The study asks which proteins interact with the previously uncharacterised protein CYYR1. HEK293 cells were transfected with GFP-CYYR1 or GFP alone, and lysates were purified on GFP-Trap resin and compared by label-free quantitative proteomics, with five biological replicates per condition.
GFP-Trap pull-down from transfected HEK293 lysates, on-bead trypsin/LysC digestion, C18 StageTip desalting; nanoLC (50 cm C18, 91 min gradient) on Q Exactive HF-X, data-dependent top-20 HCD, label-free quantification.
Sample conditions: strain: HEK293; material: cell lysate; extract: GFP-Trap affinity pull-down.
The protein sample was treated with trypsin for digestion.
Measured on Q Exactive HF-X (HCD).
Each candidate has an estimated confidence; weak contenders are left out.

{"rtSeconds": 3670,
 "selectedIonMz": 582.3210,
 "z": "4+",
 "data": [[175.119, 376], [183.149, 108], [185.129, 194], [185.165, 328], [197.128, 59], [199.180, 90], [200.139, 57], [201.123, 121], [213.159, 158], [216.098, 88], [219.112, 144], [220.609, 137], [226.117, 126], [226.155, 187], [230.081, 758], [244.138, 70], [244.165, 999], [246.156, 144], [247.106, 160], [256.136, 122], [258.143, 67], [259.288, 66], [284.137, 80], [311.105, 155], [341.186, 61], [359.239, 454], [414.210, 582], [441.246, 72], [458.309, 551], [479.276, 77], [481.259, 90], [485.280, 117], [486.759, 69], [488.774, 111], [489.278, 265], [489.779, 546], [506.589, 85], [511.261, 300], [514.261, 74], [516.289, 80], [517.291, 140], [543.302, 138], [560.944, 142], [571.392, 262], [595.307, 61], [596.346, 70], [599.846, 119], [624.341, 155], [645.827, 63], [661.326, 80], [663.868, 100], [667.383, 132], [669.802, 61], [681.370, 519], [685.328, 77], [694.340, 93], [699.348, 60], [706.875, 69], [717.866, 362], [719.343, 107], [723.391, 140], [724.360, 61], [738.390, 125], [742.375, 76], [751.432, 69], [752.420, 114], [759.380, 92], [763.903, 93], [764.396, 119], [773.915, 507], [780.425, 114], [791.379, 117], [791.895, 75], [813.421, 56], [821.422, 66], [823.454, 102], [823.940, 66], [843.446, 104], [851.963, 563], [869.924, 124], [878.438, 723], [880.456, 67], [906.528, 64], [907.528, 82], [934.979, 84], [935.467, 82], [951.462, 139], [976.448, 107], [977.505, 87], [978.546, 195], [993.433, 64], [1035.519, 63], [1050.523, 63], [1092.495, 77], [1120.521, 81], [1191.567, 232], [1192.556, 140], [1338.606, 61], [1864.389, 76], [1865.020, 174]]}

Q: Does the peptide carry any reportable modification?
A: No modifications to list.

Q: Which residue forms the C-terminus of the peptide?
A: Arginine (R).

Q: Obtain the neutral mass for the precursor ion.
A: 2325.255 Da. Working: subtract the proton mass 1.00728 from the m/z, then multiply by 4.

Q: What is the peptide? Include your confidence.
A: RAGEPLGVTFRVENNDLVIAR
P(correct): 0.99

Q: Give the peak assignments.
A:
175.119  y1
246.156  y2
256.136  b5(2+)
258.143  internal GVT
341.186  b7(2+)
359.239  y3
414.210  b4
441.246  b9(2+)
458.309  y4
511.261  b5
516.289  y13(3+)
571.392  y5
596.346  a6
624.341  b6
681.370  b7
706.875  b13(2+)
723.391  y12(2+)
763.903  b14(2+)
773.915  y13(2+)
780.425  b8
823.454  y14(2+)
843.446  y15-17(2+)
851.963  y15(2+)
869.924  b16-17(2+)
878.438  b16(2+)
934.979  b17(2+)

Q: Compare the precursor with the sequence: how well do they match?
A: A theoretical m/z of 582.3211 puts the error at -0.2 ppm.

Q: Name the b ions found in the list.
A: b4, b5, b6, b7, b8, b9, b13, b14, b16 and b17.